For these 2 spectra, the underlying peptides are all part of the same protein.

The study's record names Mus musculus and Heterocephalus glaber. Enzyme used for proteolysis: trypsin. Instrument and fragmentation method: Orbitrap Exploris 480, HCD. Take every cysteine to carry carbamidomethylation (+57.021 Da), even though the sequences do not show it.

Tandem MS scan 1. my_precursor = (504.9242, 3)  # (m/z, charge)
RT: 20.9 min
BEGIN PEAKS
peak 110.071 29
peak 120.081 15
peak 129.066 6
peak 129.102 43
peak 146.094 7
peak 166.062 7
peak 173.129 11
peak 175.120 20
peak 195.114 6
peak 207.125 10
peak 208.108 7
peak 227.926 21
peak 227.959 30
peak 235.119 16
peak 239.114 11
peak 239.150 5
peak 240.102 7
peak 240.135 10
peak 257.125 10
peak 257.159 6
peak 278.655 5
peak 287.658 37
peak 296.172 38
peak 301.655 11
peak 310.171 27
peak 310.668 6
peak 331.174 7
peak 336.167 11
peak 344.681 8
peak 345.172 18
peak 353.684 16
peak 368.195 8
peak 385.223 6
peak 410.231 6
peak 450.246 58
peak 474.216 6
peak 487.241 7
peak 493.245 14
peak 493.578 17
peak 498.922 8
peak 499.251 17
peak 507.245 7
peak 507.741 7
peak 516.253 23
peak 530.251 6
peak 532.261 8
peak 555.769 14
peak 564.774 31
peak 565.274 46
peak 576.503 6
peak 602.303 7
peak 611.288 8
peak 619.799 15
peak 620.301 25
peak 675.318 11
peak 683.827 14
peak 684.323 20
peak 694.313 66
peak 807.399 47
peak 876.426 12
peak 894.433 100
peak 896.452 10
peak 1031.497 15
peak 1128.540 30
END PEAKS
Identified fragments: y1 +R (175.120), y3 +FQ (450.246), y4 +D (565.274), y5 +E (694.313), y6 +L (807.399), y7 +S (894.433), y8 +H (1031.497), y8++ (516.253), y9 +P (1128.540), y9++ (564.774), b2 +KQ (257.159), b3 +Q (385.223), b5++ +PH (310.171), b6++ +S (353.684), b7++ +L (410.231), b9++ +ED (532.261), y7-H2O (876.426), y8-H2O++ (507.245), y8-NH3++ (507.741), y9-H2O++ (555.769), y10-H2O++ (619.799), y10-NH3++ (620.301), y11-H2O++ (683.827), y11-NH3++ (684.323), b2-H2O (239.150), b2-NH3 (240.135), b3-NH3 (368.195), b5-NH3 (602.303), b5-NH3++ (301.655), b6-H2O++ (344.681), b6-NH3++ (345.172), precursor-H2O+++ (498.922), precursor-NH3+++ (499.251), int PH-CO (207.125), int PH (235.119), int QQ (257.125), immonium H (110.071), immonium F (120.081)
Proposed sequence: KQQPHSLEDFQR (firm, 99%)

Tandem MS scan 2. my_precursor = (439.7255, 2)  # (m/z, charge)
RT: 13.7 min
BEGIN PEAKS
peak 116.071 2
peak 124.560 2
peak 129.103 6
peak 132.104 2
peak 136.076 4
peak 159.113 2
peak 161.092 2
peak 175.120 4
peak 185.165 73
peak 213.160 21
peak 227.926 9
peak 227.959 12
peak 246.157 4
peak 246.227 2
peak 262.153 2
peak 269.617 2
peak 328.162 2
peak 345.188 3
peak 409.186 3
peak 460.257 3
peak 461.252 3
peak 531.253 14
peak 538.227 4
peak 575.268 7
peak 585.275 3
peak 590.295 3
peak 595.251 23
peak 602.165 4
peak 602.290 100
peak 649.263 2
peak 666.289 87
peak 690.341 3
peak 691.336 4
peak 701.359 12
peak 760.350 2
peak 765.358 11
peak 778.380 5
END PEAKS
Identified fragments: y1 +R (175.120), y2 +S (262.153), y3 +M[Oxidation] (409.186), y4 +E (538.227), y4++ (269.617), y5 +G (595.251), y6 +A (666.289), y7 +V (765.358), b2 +LV (213.160), y3-CH4SO (345.188), y5-CH4SO (531.253), y6-CH4SO (602.290), y6-NH3 (649.263), y7-CH4SO (701.359), a2 (185.165)
Proposed sequence: LVAGEM[Oxidation]SR (firm, 99%)

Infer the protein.
3-hydroxyacyl-CoA dehydrogenase type-2 (Hsd17b10, G5BAY5, Heterocephalus glaber).

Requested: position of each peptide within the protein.
KQQPHSLEDFQR (105-116), LVAGEMSR (131-138).

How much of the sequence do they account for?
Residue count: 20 covered of 261 total (8%).